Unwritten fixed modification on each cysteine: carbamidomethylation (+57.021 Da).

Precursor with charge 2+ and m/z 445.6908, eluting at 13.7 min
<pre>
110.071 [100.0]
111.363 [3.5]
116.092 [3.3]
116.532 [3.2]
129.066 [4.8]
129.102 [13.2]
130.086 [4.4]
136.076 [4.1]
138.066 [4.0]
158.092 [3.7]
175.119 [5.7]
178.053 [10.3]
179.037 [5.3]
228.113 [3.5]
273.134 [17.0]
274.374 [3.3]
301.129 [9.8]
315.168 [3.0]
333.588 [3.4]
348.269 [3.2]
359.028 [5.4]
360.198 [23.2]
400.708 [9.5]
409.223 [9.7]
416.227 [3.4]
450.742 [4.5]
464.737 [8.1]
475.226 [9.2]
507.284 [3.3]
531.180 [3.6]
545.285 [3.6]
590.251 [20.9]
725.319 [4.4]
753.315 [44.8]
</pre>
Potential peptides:
1. HYDDQGR [high]
Elemental formula: C36H51N13O14; Intensity explained: 67%; Backbone bonds with an ion: 5 of 6; Precursor neutral mass: 889.367 Da; Stretches of unproven order: Q5-G6
Explained peaks: imm(H) at 110.071; imm(Y) at 136.076; y1-NH3 at 158.092; y1 at 175.119; a2 at 273.134; b2 at 301.129; y3 at 360.198; y4 at 475.226; b4 at 531.180; y5 at 590.251; y6 at 753.315

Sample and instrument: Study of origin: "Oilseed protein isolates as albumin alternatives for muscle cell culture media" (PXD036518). The sample: organism: Glycine max; material: soybean protein isolate; extract: alkaline extraction, acid precipitation, soluble at pH 7.2, ultrafiltration 3 kDa. The sample was digested using trypsin. The fragmentation method was HCD, and the measurements were made on Orbitrap Exploris 480.